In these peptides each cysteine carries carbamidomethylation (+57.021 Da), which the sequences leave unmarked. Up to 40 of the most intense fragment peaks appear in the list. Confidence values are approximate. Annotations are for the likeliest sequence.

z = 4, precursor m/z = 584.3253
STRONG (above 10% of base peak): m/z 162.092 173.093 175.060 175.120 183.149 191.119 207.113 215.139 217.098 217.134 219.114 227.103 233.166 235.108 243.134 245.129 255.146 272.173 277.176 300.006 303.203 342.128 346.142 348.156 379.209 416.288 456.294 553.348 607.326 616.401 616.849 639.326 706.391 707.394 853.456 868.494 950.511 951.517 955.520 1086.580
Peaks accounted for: a2 (207.113) | b2-H2O (217.098) | b2 (235.108) | y3 (303.203) | int PED (342.128) | b3-H2O (346.142) | y4 (416.288) | y6 (616.401) | y11^2 (616.849)
Candidate sequences: {"FSELTRPIASPEDFKTVIGVK": "probable, 90%"}
Modifications: none; Mass error: +3.8 ppm; Matched intensity: 24%; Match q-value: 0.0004; Protein match: Putative NHL repeat protein (NITMOv2_1342, A0A0K2G9Z7); Protein's organism: Nitrospira moscoviensis
Further peaks fit a co-eluting peptide: NTPFVLDGFR, 2+, precursor 583.31. Ions: y1 (175.120) | y3 (379.209) | y6 (706.391) | y7 (853.456) | y8 (950.511)

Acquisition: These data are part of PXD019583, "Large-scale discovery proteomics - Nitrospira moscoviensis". The biological material was derived from Nitrospira moscoviensis. Digestion: trypsin. Analysis was carried out on Q Exactive.